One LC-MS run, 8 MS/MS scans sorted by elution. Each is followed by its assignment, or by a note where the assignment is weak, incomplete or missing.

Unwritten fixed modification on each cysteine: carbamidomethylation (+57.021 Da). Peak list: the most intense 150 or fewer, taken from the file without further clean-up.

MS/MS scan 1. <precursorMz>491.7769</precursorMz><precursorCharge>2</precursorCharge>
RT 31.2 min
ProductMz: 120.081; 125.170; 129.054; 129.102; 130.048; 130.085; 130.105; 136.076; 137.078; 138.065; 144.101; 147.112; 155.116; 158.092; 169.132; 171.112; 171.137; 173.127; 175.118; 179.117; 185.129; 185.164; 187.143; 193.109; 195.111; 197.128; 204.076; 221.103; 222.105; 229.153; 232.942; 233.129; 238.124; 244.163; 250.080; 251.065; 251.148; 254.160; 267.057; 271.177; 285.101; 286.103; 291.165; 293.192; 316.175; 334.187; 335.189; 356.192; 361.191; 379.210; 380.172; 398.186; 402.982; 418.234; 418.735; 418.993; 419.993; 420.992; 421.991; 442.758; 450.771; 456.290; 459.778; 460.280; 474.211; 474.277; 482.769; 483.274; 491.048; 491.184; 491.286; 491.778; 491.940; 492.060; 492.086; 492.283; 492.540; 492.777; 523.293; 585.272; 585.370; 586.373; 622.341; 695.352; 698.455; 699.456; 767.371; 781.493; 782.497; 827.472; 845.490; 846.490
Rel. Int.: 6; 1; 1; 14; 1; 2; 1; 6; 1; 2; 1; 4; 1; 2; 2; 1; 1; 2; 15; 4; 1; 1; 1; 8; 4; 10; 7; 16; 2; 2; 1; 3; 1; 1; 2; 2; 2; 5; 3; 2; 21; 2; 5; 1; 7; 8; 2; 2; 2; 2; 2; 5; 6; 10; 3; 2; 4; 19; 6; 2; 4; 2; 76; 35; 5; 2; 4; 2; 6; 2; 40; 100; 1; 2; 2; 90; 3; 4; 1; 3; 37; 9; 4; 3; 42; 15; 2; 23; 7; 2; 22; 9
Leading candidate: HM(+15.99)LPTVLR
Certainty: confident
Next best: none
Ions assigned: y_1-NH3 (158.092) | y_1 (175.118) | b_2-CH4SO (221.103) | b_2-CH4SO 13C (222.105) | y_2-NH3 (271.177) | b_2 (285.101) | b_2 13C (286.103) | y_5²⁺ (293.192) | b_3-CH4SO (334.187) | b_3-CH4SO 13C (335.189) | b_3-H2O (380.172) | b_3 (398.186) | precursor-CH4SO²⁺ (459.778) | precursor-CH4SO²⁺ 13C (460.280) | precursor-H2O²⁺ (482.769) | precursor-H2O²⁺ 13C (483.274) | precursor²⁺ (491.778) | y_5 (585.370) | y_5 13C (586.373) | b_6 (695.352) | y_6 (698.455) | y_6 13C (699.456) | y_7-CH4SO (781.493) | y_7-CH4SO 13C (782.497) | y_7-H2O (827.472) | y_7 (845.490) | y_7 13C (846.490)

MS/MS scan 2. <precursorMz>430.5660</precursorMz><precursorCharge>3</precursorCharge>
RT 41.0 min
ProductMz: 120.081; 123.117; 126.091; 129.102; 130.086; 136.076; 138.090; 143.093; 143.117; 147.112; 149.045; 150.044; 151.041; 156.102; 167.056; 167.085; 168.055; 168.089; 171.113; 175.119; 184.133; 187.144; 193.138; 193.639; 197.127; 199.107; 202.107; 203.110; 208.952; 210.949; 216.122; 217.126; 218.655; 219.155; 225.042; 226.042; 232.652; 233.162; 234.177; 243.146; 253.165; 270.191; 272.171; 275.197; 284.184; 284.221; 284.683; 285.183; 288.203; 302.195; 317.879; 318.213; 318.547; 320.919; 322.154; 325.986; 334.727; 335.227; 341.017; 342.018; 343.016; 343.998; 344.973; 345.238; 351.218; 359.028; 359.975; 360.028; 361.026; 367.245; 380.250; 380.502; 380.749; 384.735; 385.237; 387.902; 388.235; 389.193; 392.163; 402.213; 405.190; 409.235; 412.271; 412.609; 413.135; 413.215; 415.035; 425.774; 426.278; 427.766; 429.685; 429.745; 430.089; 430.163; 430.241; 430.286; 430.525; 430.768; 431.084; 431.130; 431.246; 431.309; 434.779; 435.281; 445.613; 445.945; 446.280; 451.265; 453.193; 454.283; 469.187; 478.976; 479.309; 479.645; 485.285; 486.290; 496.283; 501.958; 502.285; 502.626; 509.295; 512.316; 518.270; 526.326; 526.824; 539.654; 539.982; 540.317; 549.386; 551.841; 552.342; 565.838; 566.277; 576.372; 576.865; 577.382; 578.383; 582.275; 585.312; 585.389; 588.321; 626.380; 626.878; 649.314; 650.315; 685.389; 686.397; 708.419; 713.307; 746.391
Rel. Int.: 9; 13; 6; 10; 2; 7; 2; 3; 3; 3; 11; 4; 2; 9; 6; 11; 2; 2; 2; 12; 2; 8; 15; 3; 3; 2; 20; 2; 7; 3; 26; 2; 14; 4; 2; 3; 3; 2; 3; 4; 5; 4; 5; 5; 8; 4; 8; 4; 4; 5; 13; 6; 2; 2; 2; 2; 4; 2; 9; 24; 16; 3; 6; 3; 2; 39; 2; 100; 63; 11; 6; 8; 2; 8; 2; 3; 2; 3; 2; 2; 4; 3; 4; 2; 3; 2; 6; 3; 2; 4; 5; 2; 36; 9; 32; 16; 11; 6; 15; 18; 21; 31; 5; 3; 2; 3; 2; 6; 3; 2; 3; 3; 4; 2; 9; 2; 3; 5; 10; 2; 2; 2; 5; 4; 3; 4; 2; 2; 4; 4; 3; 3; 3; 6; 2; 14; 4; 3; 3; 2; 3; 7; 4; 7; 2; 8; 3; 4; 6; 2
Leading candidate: LRPPIMIM(+15.99)M(+15.99)R
Certainty: leaning
Next best: LRPPIM(+15.99)IMM(+15.99)R (doubtful)
Ions assigned, assuming the first: y_1 (175.119) | b_4²⁺ (232.652) | b_2-NH3 (253.165) | b_2 (270.191) | y_2 (322.154) | b_3 (367.245) | y_6-NH3²⁺ (405.190) | precursor-CH4SO³⁺ (409.235) | y_3 (469.187) | y_4-CH4SO (518.270) | a_5 (549.386) | b_5 (577.382) | b_5 13C (578.383) | y_4 (582.275) | y_5-CH4SO (649.314) | y_5-CH4SO 13C (650.315) | b_6 (708.419) | y_5 (713.307)

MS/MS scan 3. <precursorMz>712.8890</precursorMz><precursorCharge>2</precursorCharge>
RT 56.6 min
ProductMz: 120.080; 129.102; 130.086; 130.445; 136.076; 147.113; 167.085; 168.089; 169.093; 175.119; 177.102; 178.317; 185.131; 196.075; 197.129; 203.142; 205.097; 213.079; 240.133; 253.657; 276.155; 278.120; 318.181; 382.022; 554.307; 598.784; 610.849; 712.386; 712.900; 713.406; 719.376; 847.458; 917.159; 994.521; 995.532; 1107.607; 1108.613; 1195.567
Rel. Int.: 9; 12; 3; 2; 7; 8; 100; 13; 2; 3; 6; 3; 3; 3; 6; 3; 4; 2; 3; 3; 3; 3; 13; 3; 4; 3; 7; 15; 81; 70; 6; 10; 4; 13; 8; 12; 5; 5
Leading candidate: no peptide assigned

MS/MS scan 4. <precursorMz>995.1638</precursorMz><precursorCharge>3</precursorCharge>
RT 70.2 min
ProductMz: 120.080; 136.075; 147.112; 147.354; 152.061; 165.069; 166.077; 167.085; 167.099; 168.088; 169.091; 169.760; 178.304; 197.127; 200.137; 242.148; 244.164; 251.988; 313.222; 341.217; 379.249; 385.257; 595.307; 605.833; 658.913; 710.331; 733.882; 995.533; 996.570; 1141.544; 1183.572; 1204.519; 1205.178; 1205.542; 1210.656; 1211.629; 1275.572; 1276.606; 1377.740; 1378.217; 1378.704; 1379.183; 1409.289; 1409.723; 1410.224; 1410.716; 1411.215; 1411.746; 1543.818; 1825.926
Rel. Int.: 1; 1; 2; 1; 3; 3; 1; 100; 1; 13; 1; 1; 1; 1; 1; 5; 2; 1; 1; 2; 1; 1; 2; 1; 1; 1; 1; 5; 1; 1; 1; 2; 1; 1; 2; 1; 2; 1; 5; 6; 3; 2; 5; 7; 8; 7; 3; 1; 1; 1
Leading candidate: unidentified

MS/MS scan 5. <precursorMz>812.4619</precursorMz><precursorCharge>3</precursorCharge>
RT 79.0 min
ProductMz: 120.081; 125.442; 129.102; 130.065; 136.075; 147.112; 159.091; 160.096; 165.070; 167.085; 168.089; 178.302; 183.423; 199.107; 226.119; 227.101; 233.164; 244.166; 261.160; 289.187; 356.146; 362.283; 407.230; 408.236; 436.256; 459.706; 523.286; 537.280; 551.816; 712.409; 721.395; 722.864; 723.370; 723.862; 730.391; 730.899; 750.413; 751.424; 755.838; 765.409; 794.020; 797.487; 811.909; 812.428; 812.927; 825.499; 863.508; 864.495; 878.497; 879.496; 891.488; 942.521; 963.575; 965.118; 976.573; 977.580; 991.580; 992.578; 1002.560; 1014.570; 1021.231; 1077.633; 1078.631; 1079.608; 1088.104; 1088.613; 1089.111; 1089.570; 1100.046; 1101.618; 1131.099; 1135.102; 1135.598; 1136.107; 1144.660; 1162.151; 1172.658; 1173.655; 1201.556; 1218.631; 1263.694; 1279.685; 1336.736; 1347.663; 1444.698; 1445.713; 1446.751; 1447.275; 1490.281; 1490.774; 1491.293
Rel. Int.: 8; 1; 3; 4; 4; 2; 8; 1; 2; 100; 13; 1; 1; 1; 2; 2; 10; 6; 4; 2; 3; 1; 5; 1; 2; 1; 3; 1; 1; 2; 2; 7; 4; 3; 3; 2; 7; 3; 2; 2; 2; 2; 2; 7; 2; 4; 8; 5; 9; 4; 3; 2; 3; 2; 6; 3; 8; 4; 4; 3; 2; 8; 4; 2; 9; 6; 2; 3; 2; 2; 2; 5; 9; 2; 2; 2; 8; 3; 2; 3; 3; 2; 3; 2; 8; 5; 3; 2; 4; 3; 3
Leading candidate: LFFNGRPGIVAWTLINLSFAAK
Certainty: fairly confident
Next best: none
Ions assigned: immonium F (120.081) | y_1-H2O (129.102) | y_1 (147.112) | immonium W (159.091) | immonium W 13C (160.096) | a_2 (233.164) | b_2 (261.160) | y_3 (289.187) | y_4 (436.256) | y_5 (523.286) | b_13-H2O²⁺ (721.395) | b_13²⁺ (730.391) | y_7 (750.413) | y_8 (863.508) | b_16-H2O²⁺ (891.488) | y_9 (976.573) | y_9 13C (977.580) | b_9 (1002.560) | y_19²⁺ (1014.570) | y_10 (1077.633) | y_10 13C (1078.631) | y_20-NH3²⁺ (1079.608) | y_20²⁺ (1088.104) | y_20²⁺ 13C (1088.613) | y_20²⁺ 13C2 (1089.111) | b_10 (1101.618) | a_11 (1144.660) | b_11 (1172.658) | b_11 13C (1173.655) | y_11 (1263.694)

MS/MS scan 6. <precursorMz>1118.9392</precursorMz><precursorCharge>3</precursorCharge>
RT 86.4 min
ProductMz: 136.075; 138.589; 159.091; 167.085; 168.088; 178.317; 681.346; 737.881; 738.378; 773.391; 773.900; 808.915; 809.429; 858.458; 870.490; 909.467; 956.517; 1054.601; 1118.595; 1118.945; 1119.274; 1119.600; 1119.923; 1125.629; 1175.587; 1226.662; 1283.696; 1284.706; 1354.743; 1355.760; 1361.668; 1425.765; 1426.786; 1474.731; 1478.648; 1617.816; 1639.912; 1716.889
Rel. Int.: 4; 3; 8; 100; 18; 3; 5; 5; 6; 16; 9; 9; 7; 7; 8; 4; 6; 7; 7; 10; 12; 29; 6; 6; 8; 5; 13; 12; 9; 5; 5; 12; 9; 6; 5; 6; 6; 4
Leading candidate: (+42.01)-SLTSSSSVRVEWIAAVTIAAGTAAIGYLAYKR
Certainty: fairly confident
Next best: none
Ions assigned: immonium Y (136.075) | immonium W (159.091) | b_12²⁺ (681.346) | b_13²⁺ (737.881) | b_13²⁺ 13C (738.378) | b_14²⁺ (773.391) | b_14²⁺ 13C (773.900) | b_15²⁺ (808.915) | b_16²⁺ (858.458) | y_7 (870.490) | b_18-H2O²⁺ (956.517) | y_9 (1054.601) | y_10 (1125.629) | b_11 (1175.587) | y_11 (1226.662) | y_12 (1283.696) | y_12 13C (1284.706) | y_13 (1354.743) | b_12 (1361.668) | y_14 (1425.765) | b_13 (1474.731) | y_16 (1639.912)

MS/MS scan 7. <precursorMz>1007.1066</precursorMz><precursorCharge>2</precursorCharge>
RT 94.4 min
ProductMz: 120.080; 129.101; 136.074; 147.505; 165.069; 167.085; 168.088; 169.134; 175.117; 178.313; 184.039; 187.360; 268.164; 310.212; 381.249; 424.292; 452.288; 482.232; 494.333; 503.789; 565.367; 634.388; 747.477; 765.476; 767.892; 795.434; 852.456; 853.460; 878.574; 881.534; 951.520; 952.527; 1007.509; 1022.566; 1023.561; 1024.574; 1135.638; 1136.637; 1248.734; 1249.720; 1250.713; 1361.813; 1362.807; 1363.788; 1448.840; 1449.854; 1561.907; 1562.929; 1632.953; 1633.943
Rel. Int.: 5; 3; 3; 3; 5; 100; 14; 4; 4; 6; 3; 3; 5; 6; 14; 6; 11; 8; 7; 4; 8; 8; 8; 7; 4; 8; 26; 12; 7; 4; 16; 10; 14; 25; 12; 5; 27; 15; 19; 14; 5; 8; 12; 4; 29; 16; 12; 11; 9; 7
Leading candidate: APVLALSLLLAVGSLIGYSR
Certainty: confident
Next best: none
Ions assigned: immonium Y (136.074) | y_1 (175.117) | b_3 (268.164) | int PVL (310.212) | b_4 (381.249) | a_5 (424.292) | b_5 (452.288) | y_4 (482.232) | int PVLAL (494.333) | b_6 (565.367) | b_7-H2O (634.388) | b_8-H2O (747.477) | b_8 (765.476) | y_7 (795.434) | y_8 (852.456) | y_8 13C (853.460) | b_9 (878.574) | y_9 (951.520) | y_9 13C (952.527) | y_10 (1022.566) | y_10 13C (1023.561) | y_10 13C2 (1024.574) | y_11 (1135.638) | y_11 13C (1136.637) | y_12 (1248.734) | y_13 (1361.813) | y_13 13C (1362.807) | y_14 (1448.840) | y_14 13C (1449.854) | y_15 (1561.907) | y_16 (1632.953) | y_16 13C (1633.943)

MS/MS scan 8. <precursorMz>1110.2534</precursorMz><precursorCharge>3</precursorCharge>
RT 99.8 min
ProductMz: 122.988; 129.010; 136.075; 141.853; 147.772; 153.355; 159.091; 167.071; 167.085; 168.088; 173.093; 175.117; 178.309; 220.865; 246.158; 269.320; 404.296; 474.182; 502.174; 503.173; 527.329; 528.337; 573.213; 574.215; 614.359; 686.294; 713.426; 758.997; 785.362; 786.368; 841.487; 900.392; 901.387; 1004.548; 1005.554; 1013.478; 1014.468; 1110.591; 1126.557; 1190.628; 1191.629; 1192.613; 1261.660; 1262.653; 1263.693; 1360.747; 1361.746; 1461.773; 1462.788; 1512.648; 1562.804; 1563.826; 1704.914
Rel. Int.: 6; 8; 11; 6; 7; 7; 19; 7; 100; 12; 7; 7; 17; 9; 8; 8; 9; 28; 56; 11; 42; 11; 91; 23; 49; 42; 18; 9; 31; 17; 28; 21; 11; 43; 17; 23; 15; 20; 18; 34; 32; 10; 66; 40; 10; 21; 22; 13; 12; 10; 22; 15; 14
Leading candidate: (-17.03)-QM(+15.99)GWALVDLLLVSGAAAATTVAWYQVSPLAAR
Certainty: confident
Next best: none
Ions assigned: immonium Y (136.075) | immonium W (159.091) | int AT (173.093) | y_1 (175.117) | y_2 (246.158) | a_4 (474.182) | b_4 (502.174) | b_4 13C (503.173) | y_5 (527.329) | y_5 13C (528.337) | b_5 (573.213) | b_5 13C (574.215) | y_6 (614.359) | b_6 (686.294) | y_7 (713.426) | b_7 (785.362) | b_7 13C (786.368) | y_8 (841.487) | b_8 (900.392) | y_9 (1004.548) | y_9 13C (1005.554) | b_9 (1013.478) | b_10 (1126.557) | y_10 (1190.628) | y_10 13C (1191.629) | y_11 (1261.660) | y_11 13C (1262.653) | y_25-H2O²⁺ (1263.693) | y_12 (1360.747) | b_13-CH4SO (1361.746) | y_13 (1461.773) | y_13 13C (1462.788) | y_14 (1562.804) | y_16 (1704.914)

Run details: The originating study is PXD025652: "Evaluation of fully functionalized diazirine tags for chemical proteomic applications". The sample originates from Homo sapiens. The digesting enzyme was trypsin. For these measurements the instrument was Orbitrap Fusion Lumos and fragmentation was done by HCD.